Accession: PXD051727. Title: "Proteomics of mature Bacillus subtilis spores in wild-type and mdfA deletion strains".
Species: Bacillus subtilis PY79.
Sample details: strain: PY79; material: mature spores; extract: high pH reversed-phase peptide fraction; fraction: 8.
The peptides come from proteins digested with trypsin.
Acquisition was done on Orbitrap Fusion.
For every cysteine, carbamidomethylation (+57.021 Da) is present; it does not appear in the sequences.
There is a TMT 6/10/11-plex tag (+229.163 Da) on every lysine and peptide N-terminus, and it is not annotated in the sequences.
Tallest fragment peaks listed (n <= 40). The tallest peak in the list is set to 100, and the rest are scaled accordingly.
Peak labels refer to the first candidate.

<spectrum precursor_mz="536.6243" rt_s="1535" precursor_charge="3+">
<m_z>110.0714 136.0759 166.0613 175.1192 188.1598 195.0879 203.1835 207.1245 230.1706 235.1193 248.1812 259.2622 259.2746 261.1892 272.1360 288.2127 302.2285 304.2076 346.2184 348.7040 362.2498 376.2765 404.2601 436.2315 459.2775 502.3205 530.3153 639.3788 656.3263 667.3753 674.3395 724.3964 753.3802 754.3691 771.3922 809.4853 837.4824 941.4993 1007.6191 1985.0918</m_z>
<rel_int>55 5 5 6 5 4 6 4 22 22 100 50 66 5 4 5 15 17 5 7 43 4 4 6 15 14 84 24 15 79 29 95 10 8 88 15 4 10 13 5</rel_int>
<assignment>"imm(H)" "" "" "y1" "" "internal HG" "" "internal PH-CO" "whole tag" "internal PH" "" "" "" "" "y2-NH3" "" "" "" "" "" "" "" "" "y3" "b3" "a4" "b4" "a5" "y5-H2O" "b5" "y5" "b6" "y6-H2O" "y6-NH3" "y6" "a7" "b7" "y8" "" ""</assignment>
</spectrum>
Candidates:
#1 TAGAHGIPHTFNR, 99%
Precursor mass error: -1.3 ppm
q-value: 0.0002
Source protein: Glutamate-1-semialdehyde 2,1-aminomutase (hemL, P30949)
Position in protein: 340-352
Protein's organism: Bacillus subtilis
Neutral mass: 1606.851 Da